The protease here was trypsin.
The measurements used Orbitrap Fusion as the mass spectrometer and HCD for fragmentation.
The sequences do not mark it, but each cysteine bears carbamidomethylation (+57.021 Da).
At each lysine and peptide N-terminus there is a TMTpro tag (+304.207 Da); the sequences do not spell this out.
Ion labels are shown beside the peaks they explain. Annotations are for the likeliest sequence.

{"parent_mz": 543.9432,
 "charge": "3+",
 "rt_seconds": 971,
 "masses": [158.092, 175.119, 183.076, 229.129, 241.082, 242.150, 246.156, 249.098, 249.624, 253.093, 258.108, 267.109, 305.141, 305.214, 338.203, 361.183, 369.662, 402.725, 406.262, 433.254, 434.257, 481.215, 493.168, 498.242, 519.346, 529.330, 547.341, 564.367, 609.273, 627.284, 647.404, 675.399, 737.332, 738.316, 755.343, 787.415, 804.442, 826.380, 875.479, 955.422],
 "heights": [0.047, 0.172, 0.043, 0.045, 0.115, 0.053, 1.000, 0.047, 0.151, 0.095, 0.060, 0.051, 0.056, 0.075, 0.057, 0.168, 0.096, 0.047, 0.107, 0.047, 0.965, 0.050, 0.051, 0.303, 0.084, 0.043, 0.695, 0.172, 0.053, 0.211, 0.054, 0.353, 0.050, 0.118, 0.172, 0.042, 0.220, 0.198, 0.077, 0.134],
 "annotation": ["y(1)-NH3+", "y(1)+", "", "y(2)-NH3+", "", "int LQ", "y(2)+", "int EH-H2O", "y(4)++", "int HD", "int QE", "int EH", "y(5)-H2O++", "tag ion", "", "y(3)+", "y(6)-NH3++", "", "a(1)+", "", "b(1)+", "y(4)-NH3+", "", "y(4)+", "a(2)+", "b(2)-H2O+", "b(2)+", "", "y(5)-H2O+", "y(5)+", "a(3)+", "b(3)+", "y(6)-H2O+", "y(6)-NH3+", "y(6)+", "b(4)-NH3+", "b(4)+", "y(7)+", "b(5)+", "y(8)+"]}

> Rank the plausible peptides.
ELQEAQEHDAR - 0.99

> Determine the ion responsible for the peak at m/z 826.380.
The m/z 826.380 peak is y(7)+, meaning the last 7 residues (AQEHDAR), charge 1+.

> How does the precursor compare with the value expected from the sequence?
We calculate m/z 543.9432, so the error is -0.1 ppm.

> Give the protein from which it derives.
Tyrosine-protein phosphatase non-receptor type 23 (Ptpn23, O88902), residues 1060 to 1070.

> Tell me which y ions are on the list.
y1, y2, y3, y4, y5, y6, y7 and y8.